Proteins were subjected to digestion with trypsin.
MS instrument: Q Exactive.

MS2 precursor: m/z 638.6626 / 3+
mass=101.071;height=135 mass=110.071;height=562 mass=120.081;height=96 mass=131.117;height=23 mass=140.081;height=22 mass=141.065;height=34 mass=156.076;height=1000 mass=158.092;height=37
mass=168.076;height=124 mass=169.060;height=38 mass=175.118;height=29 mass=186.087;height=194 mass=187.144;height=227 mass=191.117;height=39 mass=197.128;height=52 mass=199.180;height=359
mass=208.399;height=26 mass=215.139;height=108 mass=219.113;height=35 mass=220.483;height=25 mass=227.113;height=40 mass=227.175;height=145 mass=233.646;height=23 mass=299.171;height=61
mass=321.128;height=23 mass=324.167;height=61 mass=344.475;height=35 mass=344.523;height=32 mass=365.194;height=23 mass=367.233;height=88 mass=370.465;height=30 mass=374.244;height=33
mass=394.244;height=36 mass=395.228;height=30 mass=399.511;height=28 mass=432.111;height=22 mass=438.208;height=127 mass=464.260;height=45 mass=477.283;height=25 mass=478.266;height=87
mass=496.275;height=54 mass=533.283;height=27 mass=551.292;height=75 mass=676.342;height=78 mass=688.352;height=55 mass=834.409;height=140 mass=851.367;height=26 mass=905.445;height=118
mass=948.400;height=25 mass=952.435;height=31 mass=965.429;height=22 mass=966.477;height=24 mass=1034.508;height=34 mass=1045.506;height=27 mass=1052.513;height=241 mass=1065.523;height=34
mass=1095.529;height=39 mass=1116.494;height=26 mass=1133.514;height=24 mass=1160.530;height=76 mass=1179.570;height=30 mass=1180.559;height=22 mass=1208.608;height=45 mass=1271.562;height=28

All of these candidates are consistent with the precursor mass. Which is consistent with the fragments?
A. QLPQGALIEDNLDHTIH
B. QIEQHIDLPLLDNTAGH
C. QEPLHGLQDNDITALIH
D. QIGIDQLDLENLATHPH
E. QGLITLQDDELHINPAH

E, namely QGLITLQDDELHINPAH. Number of matched b and y ions: 1 for A, 1 for B, 1 for C, 2 for D and 10 for E.

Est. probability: 0.99
Interpreted peaks:
m/z 156.076: y1+
m/z 227.113: y2+
m/z 324.167: y3+
m/z 438.208: y4+
m/z 551.292: y5+
m/z 688.352: y6+
m/z 1045.506: y9+
m/z 1160.530: y10+
m/z 186.087: b2+
m/z 299.171: b3+
m/z 1271.562: y11-NH3+
m/z 168.076: b2-H2O+
m/z 169.060: b2-NH3+
m/z 394.244: b4-H2O+
m/z 395.228: b4-NH3+
m/z 496.275: b5-NH3+
m/z 1095.529: b10-H2O+
m/z 1208.608: b11-H2O+
m/z 101.071: a1+
m/z 158.092: a2+
m/z 187.144: internal IT-CO
m/z 197.128: internal IT-H2O
m/z 199.180: internal LI-CO
m/z 215.139: internal IT
m/z 227.175: internal LI
m/z 365.194: internal HIN
m/z 110.071: immonium H